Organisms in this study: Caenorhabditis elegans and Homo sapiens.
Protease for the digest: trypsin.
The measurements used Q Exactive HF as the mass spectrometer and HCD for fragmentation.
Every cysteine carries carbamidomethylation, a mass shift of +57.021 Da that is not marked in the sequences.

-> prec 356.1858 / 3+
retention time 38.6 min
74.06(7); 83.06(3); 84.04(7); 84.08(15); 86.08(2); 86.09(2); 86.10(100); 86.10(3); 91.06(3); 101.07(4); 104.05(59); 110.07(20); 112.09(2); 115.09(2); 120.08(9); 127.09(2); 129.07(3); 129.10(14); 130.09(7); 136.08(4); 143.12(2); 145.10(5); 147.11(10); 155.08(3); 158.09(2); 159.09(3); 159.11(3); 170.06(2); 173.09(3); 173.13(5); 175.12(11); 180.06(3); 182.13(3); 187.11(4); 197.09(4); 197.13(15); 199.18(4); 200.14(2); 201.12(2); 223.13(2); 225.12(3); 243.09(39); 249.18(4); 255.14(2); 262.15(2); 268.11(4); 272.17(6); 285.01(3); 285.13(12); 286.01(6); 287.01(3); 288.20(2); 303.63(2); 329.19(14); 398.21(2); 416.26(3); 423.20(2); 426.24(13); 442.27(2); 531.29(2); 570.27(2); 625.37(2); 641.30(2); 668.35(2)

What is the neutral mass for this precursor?
It is 1065.536 Da, since (m/z − 1.00728) × 3 gives that value.

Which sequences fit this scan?
1. FHLGDAPGPR, probability 99%

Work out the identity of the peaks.
86.10 [immonium L/I], 110.07 [immonium H], 329.19 [y3], 426.24 [y4], 285.13 [b2], 175.12 [y1], 120.08 [immonium F], 272.17 [y2], 423.20 [internal-HLGD], 570.27 [b5], 255.14 [y2-NH3], 158.09 [y1-NH3], 641.30 [b6], 398.21 [b3], 112.09 [immonium R-NH3]

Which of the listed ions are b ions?
b2, b3, b5 and b6.